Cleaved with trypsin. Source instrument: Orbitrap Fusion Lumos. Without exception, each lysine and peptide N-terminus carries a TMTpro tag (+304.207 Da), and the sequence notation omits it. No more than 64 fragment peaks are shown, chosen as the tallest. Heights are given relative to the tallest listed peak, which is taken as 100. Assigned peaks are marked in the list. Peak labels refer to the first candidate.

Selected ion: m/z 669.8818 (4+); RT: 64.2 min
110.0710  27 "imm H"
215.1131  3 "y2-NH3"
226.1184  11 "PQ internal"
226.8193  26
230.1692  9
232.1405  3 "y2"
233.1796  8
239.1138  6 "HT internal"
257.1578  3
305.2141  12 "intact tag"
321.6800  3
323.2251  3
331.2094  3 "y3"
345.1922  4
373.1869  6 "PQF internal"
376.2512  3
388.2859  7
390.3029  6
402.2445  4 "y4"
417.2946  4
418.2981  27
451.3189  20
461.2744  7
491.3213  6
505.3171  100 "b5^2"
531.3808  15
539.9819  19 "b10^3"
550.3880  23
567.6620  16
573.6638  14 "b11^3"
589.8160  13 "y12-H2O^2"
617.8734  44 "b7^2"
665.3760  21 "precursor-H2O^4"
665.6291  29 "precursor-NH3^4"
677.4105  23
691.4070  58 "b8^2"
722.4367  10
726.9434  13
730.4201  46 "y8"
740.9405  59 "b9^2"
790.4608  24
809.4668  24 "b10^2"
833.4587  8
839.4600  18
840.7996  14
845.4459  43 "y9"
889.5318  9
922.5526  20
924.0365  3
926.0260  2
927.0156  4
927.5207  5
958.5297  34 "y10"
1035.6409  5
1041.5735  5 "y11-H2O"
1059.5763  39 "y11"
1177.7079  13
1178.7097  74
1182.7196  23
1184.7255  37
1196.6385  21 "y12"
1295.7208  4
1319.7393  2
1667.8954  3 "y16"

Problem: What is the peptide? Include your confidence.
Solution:
  SAGGKPQFVHTLN[+0.9840]GSALAVGR, probability 99%

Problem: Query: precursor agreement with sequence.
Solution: Compared with the calculated m/z (669.8824), the error amounts to -0.9 ppm.